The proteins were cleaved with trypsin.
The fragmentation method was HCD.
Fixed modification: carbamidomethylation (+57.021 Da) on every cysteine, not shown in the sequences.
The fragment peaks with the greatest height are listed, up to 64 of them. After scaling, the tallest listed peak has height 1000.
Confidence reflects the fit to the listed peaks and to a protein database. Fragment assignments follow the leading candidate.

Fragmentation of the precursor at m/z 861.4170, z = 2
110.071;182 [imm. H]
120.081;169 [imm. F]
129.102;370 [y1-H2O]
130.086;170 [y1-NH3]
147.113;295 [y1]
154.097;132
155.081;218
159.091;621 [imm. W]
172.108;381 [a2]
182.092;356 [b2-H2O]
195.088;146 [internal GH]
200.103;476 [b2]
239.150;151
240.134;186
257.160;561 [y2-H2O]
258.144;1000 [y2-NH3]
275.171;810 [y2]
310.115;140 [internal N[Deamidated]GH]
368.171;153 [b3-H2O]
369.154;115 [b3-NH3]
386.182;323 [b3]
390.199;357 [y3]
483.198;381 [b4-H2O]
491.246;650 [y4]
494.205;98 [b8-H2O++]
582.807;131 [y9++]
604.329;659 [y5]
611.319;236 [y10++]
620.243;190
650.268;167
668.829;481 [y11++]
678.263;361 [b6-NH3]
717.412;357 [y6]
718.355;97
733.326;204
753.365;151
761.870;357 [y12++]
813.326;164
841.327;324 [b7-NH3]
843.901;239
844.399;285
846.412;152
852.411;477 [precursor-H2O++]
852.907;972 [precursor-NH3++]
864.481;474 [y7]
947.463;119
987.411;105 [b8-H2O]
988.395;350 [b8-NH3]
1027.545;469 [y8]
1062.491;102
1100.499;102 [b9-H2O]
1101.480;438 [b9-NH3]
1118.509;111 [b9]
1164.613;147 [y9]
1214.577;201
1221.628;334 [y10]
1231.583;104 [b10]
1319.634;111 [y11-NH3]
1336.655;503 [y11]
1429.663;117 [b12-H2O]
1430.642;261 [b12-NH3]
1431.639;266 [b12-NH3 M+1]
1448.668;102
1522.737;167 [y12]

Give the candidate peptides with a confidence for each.
QAWN[Deamidated]GHYFILTDQK - 99%

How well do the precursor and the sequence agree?
Calculated m/z: 861.4177; error: -0.9 ppm.

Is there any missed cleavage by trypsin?
None were missed.